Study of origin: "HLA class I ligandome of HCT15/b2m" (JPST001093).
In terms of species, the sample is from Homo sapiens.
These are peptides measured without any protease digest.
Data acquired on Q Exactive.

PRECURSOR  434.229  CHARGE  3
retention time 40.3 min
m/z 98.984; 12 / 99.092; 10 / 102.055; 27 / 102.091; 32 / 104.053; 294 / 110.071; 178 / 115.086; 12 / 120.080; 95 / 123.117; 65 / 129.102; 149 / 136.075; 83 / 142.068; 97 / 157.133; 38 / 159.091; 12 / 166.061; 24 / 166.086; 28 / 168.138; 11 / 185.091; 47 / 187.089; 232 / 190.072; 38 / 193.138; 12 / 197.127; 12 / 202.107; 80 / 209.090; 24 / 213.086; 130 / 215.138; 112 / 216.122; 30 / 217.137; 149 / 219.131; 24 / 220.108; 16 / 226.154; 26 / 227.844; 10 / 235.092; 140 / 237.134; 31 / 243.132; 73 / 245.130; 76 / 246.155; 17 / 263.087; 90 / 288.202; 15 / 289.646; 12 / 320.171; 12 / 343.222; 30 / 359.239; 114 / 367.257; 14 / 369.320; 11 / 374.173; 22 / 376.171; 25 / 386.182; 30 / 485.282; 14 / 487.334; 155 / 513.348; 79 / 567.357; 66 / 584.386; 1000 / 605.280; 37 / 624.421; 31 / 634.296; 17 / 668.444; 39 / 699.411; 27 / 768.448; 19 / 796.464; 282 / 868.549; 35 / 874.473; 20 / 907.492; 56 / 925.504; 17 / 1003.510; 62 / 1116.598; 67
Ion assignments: 246.155 = y2 | 359.239 = y3 | 487.334 = y4 | 584.386 = y5 | 699.411 = y6 | 796.464 = y7 | 925.504 = y8 | 263.087 = b2 | 376.171 = b3 | 567.357 = y5-NH3 | 907.492 = y8-H2O | 235.092 = a2 | 185.091 = PD-CO internal | 213.086 = PD internal | 215.138 = LE-CO internal | 217.137 = ML-CO internal | 226.154 = PK internal | 243.132 = LE internal | 245.130 = ML internal | 374.173 = MLE internal | 102.055 = imm. E | 104.053 = imm. M
Assignment: MMLEPDPKLRA (0.99)
Monoisotopic mass: 1299.6679 Da | Cleavages seen: 8 of 10 | Observed mass: 1299.665 Da | Order not shown by the fragments: R10-A11